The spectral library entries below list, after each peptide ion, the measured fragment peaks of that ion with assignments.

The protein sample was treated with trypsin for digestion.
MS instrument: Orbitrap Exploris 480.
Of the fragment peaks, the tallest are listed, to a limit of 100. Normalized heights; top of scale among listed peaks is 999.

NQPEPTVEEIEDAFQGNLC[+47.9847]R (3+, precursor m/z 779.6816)
101.071|82 <immonium Q>
102.055|326 <immonium E>
110.072|34
115.051|61
120.081|509 <immonium F>
120.092|29
129.103|58
132.077|433
136.076|83
159.093|49
175.119|999 <y1>
181.098|54 <PT-18 internal>
183.150|33
184.072|38
197.130|51
199.108|81 <PT internal>
201.124|46 <TV internal>
209.056|69
215.115|40 <a2>
215.140|41 <EI-28 internal>
225.125|34 <EI-18 internal>
226.082|237 <b2-17>
226.263|100
227.104|116 <PE internal>
229.119|46 <VE internal>
241.083|37 <EE-18 internal>
243.109|432 <b2>
243.135|47 <EI internal>
245.078|70 <ED internal>
259.093|139 <EE internal>
276.135|48 <FQ internal>
280.167|44 <PTV-18 internal>
298.178|43 <PTV internal>
316.117|33 <EDA internal>
324.157|31 <PEP internal>
326.114|679 <y2>
358.162|125 <VEE internal>
372.174|34 <EEI internal>
374.687|41
407.193|58
425.202|78 <PEPT internal>
427.222|88 <EPTV internal>
439.198|290 <y3>
448.215|75
449.184|38
469.204|152 <b4>
506.262|65
512.734|51
519.186|30
524.272|51 <PEPTV internal>
528.284|52
536.226|46 <y9(2+)>
538.256|43
553.241|100 <y4>
556.265|133 <PTVEE internal>
575.234|38
593.234|133 <y5-17>
610.263|539 <y5>
616.240|32
622.293|29
639.326|29
649.298|48 <b6-18>
651.337|30
653.316|126 <PEPTVE internal>
667.304|84 <b6>
669.341|58
703.286|30
704.275|54
720.313|154
721.294|285 <y6-17>
738.332|51
739.318|40
748.364|73 <b7-18>
749.354|63 <b7-17>
764.354|47
766.375|193 <b7>
782.359|165
798.380|32
799.384|34
850.352|48
867.424|32
868.378|37
877.427|32
878.401|46
885.391|174 <y7>
895.427|196
897.416|35
913.422|106
937.484|37
956.414|78
984.459|31
989.474|39
1006.467|60
1007.463|88
1008.447|44
1024.459|266 <b9>
1071.448|51 <y9>
1137.549|44 <b10>
1139.509|71
1210.549|43
Assignment confidence: highly likely, 90%

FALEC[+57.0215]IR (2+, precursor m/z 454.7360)
110.071|12
120.080|999 <immonium F>
129.102|11
133.043|19 <immonium C(cam)>
136.075|46
157.133|37 <AL-28 internal>
158.092|17 <y1-17>
175.118|94 <y1>
185.128|14 <AL internal>
191.117|369 <a2>
215.138|28 <LE-28 internal>
219.112|204 <b2>
226.249|16
243.133|26 <LE internal>
246.127|14 <C[+57.0215]I-28 internal>
249.158|31
271.176|19 <y2-17>
274.122|11 <C[+57.0215]I internal>
288.201|18 <y2>
290.079|18 <EC[+57.0215] internal>
345.681|10 <y5(2+)>
403.161|25 <LEC[+57.0215] internal>
431.207|32 <y3-17>
448.232|160 <y3>
502.334|11
559.264|28 <y4-18>
560.253|15 <y4-17>
577.275|291 <y4>
631.374|44
673.331|14 <y5-17>
690.358|531 <y5>
761.394|317 <y6>
Assignment confidence: almost certain, 99%